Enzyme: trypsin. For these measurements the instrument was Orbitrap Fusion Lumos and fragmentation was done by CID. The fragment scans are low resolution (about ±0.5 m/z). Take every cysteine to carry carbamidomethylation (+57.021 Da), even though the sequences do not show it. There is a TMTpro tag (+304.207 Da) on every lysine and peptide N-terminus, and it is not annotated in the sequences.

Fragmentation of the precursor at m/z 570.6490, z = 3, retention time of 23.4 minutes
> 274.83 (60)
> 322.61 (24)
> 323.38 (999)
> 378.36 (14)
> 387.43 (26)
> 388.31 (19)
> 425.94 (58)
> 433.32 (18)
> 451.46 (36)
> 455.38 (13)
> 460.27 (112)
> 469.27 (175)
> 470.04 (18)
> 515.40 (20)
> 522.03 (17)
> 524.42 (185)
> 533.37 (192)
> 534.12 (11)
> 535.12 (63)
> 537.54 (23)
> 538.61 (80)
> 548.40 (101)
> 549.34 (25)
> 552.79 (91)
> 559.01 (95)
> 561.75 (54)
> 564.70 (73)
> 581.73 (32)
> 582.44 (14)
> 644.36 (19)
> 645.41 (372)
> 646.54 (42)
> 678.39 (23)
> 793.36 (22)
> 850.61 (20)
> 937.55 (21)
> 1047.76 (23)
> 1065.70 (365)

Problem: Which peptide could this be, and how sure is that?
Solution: QSSADGSQPPK
Chance of being right: 99%

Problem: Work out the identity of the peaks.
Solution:
451.46  y1 +K
548.40  y2 +P
274.83  y2^2
645.41  y3 +P
323.38  y3^2
387.43  y4^2 +Q
552.79  y8^2
678.39  b4
793.36  b5 +D
425.94  b6^2 +G
937.55  b7 +S
469.27  b7^2
1065.70  b8 +Q
533.37  b8^2
581.73  b9^2 +P
460.27  b7-H2O^2
524.42  b8-H2O^2
564.70  precursor-H2O^3
549.34  y2 isotope
646.54  y3 isotope

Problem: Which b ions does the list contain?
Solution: b4, b5, b6, b7, b8 and b9.